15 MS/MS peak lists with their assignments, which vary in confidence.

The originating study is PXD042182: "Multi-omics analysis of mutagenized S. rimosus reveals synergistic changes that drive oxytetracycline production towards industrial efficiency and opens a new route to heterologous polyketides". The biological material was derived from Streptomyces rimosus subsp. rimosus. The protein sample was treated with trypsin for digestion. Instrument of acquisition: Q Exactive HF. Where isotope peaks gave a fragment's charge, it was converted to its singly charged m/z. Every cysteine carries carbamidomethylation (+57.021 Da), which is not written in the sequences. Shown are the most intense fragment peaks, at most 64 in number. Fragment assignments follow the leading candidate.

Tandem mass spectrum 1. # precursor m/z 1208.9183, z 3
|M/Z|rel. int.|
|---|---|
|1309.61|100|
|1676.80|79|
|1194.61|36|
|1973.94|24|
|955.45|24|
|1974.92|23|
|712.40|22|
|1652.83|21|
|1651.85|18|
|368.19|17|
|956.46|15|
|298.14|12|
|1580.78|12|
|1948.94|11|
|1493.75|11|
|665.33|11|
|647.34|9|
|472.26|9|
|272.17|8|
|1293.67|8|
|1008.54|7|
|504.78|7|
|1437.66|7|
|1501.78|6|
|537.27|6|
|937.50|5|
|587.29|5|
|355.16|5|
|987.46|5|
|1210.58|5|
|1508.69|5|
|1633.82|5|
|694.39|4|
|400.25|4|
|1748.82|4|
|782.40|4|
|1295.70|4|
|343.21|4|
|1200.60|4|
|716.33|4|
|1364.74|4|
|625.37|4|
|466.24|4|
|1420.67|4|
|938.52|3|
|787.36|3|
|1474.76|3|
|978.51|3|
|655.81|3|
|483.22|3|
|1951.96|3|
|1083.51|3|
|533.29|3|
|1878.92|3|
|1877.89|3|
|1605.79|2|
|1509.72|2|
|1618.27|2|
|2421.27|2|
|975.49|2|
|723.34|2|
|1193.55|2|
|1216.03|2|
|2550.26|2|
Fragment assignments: none
Likeliest peptide: no confident match

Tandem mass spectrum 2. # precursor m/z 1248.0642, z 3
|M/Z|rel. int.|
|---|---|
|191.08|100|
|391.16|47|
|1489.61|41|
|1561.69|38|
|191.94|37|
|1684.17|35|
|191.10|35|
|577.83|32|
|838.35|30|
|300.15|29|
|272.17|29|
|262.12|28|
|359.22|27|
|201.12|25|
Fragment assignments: 272.17 (y2) | 300.15 (b3)
Likeliest peptide: EAVRWAVAHPGPALGVGAVVLPLLVVVAVVAVRGM(ox)PR
Estimated confidence: 55%
Competing matches: none close

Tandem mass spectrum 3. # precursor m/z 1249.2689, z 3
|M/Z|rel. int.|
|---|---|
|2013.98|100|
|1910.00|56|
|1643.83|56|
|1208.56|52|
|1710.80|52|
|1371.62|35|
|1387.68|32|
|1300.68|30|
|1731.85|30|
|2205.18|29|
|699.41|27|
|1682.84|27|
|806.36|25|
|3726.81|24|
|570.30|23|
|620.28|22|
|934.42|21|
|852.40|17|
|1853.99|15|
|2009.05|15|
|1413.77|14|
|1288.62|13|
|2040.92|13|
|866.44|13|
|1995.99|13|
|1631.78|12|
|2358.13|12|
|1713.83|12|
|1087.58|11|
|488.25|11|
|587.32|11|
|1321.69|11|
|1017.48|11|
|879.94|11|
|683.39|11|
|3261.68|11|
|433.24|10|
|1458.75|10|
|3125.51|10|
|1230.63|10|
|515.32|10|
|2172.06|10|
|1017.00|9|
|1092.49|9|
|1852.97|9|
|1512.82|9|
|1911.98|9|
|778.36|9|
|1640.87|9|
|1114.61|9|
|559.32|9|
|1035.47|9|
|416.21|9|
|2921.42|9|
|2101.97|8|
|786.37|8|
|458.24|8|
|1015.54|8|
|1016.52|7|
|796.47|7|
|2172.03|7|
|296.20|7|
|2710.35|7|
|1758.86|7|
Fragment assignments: 786.37 (b14-17^2) | 879.94 (b16^2) | 1371.62 (y13-17) | 1387.68 (y26^2) | 1758.86 (b16) | 2358.13 (b21)
Likeliest peptide: M(ox)SPERQRAGTELTDGLLEELDGALDQVASLDEDR
Estimated confidence: 40%
Competing matches: none close

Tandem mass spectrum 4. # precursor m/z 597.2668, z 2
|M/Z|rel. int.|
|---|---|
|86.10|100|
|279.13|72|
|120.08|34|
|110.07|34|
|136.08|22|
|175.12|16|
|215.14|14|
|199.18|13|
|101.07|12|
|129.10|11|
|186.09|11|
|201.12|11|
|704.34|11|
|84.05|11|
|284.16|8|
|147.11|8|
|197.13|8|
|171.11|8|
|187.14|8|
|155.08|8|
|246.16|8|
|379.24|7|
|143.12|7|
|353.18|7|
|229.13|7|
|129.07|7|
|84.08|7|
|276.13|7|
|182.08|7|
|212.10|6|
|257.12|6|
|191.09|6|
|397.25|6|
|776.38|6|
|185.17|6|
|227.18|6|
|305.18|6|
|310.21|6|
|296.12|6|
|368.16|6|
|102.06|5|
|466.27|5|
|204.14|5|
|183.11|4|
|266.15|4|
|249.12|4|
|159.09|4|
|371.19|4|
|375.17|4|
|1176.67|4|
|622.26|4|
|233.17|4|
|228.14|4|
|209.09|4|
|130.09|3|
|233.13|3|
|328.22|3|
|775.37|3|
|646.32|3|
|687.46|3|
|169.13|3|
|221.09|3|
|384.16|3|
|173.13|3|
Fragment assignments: none
Likeliest peptide: none found

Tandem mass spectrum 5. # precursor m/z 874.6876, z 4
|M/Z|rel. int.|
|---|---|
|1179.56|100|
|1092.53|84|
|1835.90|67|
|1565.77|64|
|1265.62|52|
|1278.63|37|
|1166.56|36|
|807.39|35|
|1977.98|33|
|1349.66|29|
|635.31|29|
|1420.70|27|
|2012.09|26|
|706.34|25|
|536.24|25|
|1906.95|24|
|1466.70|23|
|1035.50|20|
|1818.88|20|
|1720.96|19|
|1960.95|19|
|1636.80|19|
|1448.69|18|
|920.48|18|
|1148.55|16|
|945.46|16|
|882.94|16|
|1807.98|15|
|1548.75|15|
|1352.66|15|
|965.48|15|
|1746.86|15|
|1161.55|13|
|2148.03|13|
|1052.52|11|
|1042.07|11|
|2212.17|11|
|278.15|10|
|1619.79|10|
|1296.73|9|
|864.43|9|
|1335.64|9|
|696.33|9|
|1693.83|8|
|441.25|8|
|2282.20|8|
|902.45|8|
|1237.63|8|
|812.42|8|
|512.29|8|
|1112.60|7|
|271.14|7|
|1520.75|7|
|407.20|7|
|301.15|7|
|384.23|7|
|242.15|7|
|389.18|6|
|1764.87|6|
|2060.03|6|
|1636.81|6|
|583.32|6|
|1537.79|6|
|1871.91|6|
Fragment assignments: none
Likeliest peptide: no reliable match

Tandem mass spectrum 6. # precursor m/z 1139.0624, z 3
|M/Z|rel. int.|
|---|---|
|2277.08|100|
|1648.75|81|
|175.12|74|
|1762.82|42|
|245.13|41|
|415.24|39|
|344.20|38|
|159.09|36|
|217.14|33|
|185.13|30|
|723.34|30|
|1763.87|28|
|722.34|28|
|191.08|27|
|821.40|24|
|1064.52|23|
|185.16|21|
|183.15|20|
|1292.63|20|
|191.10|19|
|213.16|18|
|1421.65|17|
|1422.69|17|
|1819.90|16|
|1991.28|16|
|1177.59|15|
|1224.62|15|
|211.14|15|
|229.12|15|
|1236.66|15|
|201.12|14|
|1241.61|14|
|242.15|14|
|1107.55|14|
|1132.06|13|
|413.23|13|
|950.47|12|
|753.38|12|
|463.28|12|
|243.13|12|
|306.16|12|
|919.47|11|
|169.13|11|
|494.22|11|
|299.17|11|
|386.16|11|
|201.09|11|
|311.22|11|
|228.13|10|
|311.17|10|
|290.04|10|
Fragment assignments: none
Likeliest peptide: unidentified

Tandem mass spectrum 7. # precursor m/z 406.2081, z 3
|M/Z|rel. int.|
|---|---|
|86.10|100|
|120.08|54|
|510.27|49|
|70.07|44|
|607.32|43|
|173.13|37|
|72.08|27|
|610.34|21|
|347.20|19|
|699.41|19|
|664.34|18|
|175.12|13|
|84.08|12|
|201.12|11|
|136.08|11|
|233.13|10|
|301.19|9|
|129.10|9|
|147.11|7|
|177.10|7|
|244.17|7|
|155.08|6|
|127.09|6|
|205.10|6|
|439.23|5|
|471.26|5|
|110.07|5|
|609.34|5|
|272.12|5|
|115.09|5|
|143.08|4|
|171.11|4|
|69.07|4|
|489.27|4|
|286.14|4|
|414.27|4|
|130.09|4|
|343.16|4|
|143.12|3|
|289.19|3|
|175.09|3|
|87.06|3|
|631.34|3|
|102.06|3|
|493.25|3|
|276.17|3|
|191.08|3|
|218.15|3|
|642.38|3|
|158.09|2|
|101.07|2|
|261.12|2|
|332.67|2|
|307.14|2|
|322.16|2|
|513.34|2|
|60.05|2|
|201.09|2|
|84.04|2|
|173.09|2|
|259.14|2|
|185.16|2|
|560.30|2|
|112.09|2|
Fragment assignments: none
Likeliest peptide: not identified

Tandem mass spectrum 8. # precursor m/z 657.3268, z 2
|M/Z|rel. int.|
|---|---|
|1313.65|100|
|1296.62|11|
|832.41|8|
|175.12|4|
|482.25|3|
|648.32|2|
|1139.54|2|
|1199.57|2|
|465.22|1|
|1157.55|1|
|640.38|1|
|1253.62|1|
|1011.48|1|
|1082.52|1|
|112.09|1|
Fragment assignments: none
Likeliest peptide: no reliable match

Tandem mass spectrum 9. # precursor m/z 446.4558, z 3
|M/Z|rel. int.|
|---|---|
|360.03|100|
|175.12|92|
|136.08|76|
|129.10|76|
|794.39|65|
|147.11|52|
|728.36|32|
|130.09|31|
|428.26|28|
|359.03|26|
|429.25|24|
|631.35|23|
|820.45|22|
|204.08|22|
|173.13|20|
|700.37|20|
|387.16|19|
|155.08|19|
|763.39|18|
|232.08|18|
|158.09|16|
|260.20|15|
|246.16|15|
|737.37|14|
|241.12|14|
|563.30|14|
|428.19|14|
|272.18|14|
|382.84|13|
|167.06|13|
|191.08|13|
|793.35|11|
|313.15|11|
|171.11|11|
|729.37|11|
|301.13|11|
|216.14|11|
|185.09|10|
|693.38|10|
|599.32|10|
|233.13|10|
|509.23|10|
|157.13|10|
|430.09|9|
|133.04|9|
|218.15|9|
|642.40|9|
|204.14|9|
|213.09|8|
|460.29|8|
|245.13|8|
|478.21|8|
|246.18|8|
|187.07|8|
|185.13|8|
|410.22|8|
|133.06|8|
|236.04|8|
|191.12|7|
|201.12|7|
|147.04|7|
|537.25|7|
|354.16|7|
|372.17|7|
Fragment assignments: none
Likeliest peptide: unidentified

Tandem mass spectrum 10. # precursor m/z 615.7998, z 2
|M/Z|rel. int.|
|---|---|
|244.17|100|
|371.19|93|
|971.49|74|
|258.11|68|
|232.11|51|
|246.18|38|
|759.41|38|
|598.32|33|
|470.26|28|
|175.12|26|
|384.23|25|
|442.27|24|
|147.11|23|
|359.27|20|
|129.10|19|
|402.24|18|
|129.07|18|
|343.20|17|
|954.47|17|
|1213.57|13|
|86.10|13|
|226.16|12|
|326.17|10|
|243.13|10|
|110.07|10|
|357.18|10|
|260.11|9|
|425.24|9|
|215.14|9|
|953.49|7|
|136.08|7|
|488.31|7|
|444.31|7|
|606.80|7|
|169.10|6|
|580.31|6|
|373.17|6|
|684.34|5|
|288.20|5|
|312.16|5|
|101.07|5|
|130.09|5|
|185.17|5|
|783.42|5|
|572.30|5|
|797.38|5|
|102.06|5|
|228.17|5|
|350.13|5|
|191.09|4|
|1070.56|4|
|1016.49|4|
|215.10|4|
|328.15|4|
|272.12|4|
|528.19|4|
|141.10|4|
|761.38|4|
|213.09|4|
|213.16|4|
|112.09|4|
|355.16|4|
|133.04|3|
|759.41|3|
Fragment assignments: 86.10 (Imm-L/I) | 101.07 (a1) | 102.06 (Imm-E) | 112.09 (Imm-R-17) | 175.12 (y1) | 606.80 (parent-18^2)
Likeliest peptide: QGPSGQMLQER
Estimated confidence: 20%
Competing matches: CVPDAEDLRR - 5%
The evidence is split between these peptides.

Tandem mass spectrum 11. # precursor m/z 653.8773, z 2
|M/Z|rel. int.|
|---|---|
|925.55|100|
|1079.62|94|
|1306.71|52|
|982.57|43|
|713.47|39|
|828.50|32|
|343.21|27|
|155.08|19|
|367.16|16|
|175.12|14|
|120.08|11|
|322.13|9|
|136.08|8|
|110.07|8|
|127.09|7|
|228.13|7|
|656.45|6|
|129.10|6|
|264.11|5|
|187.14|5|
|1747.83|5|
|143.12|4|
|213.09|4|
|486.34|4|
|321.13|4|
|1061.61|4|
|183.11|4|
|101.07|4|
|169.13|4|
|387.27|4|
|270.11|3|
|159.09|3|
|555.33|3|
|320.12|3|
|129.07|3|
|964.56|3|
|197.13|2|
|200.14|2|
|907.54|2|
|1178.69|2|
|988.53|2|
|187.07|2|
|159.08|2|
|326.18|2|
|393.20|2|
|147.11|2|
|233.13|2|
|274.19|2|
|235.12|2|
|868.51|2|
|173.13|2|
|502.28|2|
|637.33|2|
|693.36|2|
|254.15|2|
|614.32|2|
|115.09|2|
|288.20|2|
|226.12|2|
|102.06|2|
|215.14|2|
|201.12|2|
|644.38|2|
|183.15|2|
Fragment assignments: none
Likeliest peptide: unknown

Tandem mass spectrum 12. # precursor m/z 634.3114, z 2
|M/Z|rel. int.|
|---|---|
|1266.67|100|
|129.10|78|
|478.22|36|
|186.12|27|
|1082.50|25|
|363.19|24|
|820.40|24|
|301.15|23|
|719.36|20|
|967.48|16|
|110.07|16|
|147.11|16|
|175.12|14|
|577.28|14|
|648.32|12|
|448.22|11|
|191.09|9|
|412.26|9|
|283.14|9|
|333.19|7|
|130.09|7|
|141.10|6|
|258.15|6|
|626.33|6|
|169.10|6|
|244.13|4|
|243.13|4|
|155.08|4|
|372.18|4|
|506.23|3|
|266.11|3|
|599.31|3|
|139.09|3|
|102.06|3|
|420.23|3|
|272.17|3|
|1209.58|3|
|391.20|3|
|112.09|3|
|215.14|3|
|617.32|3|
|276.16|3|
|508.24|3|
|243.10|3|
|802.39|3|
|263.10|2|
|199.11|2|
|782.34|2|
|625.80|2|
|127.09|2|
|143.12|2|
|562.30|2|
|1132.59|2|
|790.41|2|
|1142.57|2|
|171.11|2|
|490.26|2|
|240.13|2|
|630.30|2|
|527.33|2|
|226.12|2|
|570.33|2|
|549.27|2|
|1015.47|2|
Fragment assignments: none
Likeliest peptide: not identified

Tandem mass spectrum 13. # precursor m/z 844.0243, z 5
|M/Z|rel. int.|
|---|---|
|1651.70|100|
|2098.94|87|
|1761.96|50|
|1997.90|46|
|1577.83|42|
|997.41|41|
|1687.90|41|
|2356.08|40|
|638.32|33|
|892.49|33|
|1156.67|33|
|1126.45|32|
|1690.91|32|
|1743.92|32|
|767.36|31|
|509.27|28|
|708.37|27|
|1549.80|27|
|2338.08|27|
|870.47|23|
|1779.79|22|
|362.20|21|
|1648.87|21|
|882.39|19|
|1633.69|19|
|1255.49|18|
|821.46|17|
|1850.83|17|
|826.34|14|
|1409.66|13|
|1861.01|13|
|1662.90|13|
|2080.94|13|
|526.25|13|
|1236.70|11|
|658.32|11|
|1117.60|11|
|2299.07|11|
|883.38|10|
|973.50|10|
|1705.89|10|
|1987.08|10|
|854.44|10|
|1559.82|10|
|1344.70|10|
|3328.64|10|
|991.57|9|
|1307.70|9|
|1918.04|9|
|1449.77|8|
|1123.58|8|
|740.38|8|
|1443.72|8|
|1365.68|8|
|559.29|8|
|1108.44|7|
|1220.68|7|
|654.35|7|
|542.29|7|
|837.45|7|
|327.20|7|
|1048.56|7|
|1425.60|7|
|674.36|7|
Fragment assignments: 327.20 (b3) | 362.20 (y3) | 509.27 (y4) | 526.25 (int. PEDIA) | 542.29 (b5) | 638.32 (y5) | 708.37 (int. PLRPED) | 767.36 (y6) | 837.45 (b15-17^2) | 870.47 (b8) | 997.41 (y8) | 1108.44 (y9-18) | 1126.45 (y9) | 1236.70 (b11) | 1255.49 (y10) | 1425.60 (y12) | 1559.82 (b14-18) | 1577.83 (b14) | 1633.69 (y14-18) | 1651.70 (y14) | 1690.91 (b15) | 1761.96 (b16) | 1779.79 (y15) | 1850.83 (y16) | 1861.01 (b17) | 1918.04 (b18) | 1987.08 (b19-18) | 1997.90 (y17) | 2080.94 (y18-18) | 2098.94 (y18) | 2299.07 (y20) | 2338.08 (y21-18) | 2356.08 (y21) | 3328.64 (y30-18)
Likeliest peptide: LVNQSTNLPLRPEDIAVGSLTFAKPEGLEEDDEEFNTK
Estimated confidence: 99%
Competing matches: none close

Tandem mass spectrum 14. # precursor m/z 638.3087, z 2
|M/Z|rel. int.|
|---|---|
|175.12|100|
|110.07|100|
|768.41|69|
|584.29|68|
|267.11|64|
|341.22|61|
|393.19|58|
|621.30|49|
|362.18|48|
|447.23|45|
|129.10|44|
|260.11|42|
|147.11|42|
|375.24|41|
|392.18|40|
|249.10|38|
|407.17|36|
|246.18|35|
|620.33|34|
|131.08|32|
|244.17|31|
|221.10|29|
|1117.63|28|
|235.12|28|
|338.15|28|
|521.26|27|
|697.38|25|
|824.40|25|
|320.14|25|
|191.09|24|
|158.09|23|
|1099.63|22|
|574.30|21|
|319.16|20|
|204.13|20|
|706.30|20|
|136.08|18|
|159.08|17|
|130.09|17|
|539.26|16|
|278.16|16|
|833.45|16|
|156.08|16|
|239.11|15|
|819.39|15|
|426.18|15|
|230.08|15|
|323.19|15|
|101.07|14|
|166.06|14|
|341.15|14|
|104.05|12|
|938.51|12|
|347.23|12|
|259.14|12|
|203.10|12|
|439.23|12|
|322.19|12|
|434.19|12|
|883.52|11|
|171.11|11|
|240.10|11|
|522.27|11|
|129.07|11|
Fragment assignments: none
Likeliest peptide: no peptide assigned

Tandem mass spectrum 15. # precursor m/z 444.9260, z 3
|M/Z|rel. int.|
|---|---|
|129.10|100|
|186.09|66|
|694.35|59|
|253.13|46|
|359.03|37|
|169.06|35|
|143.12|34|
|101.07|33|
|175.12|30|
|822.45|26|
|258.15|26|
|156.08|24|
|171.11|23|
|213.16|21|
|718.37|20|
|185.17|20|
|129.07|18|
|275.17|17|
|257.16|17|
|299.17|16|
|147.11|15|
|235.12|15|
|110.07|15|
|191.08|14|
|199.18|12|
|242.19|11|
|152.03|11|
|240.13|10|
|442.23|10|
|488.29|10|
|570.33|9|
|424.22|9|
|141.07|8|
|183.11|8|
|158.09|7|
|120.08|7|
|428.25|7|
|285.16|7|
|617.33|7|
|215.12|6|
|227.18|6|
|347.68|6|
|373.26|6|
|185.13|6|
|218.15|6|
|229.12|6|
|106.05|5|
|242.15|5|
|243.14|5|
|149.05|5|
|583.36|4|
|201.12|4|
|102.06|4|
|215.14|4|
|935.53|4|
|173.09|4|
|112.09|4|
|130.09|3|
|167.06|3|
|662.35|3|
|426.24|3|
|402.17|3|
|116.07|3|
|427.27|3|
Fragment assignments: none
Likeliest peptide: unknown